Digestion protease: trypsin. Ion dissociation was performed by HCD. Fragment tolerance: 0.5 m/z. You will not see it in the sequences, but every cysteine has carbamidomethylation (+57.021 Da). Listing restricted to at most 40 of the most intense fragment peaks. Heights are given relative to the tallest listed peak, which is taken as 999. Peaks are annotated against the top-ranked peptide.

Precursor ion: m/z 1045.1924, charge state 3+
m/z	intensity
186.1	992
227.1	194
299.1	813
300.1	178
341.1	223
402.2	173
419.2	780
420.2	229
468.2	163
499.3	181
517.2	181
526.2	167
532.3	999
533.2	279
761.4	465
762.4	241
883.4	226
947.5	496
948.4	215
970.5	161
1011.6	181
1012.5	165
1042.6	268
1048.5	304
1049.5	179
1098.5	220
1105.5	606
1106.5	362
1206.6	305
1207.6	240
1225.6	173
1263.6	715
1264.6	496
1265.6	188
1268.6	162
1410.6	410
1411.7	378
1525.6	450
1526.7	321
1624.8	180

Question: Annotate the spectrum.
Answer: 186.1 is b2; 299.1 is b3; 402.2 is y3-NH3; 419.2 is y3; 420.2 is y3 M+1; 499.3 is b5; 532.3 is y4; 533.2 is y4 M+1; 761.4 is y7; 762.4 is y7 M+1; 947.5 is y9; 948.4 is y9 M+1; 1042.6 is b10; 1048.5 is y10; 1049.5 is y10 M+1; 1105.5 is y11; 1106.5 is y11 M+1; 1206.6 is y12; 1207.6 is y12 M+1; 1263.6 is y13; 1264.6 is y13 M+1; 1268.6 is b12; 1410.6 is y14; 1411.7 is y14 M+1; 1525.6 is y15; 1526.7 is y15 M+1; 1624.8 is y16

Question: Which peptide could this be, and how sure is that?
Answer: ANLLSPFGKNPELQVDFGTGTGEGGDIPFR 99%

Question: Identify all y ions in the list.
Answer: y3, y4, y7, y9, y10, y11, y12, y13, y14, y15 and y16.

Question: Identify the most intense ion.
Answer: m/z 532.3, ion y4, the last 4 residues (IPFR), charge 1+.

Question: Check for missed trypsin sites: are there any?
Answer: Missed cleavage count: 1; located after K9.

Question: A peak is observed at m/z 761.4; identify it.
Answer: mz=761.4; ion=y7; description=the last 7 residues (GGDIPFR), charge 1+